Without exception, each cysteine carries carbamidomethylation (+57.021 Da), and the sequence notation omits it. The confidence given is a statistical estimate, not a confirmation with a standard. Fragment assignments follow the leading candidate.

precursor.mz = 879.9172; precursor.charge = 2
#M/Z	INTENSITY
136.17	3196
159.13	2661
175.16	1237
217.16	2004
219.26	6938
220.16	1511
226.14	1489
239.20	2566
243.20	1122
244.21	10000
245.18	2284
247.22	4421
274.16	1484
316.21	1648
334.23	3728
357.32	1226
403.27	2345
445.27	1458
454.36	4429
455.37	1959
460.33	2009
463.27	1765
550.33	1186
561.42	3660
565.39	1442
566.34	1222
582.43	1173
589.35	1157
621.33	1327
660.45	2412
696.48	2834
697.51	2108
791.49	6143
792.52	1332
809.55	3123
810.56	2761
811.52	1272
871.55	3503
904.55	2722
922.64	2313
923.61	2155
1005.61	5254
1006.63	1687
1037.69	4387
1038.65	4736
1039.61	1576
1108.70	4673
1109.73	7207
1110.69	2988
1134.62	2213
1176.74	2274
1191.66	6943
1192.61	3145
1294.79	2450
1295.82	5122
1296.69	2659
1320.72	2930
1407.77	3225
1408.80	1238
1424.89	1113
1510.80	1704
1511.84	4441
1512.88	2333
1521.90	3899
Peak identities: 175.16 y1 +R | 274.16 y2 +V | 403.27 y3 +E | 460.33 y4 +G | 561.42 y5 +T | 660.45 y6 +V | 791.49 y7 +M | 904.55 y8 +I | 1005.61 y9 +T | 1134.62 y10 +E | 1191.66 y11 +G | 1320.72 y12 +E | 1407.77 y13 +S | 334.23 b3-H2O | 550.33 b5-H2O | 136.17 immonium Y | 792.52 y7 iso1 | 1006.63 y9 iso1 | 1192.61 y11 iso1 | 1408.80 y13 iso1
Match: TSYSEGETIMVTGEVR
Confidence in the match: 0.99
Elemental formula: C73H119N19O29S
Calculated mass: 1757.8142 Da
Precursor error: +3.2 ppm
Explained intensity: 32%
Bonds covered: 13 of 15
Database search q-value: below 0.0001
Protein match: PEFG-CTERM sorting domain-containing protein (Nmar_0345, A9A457)
Protein positions: 38-53
Neutral mass: 1757.820 Da

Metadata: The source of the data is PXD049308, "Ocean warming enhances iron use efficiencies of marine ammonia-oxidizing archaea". The sample derives from Nitrosopumilus maritimus SCM1. Recorded for this sample: strain: SCM1; material: whole cells; medium: trace metal clean medium with 1 mM ammonia. Proteolysis: trypsin. Recorded on Orbitrap Fusion. MS2 resolution: low (0.5 m/z tolerance).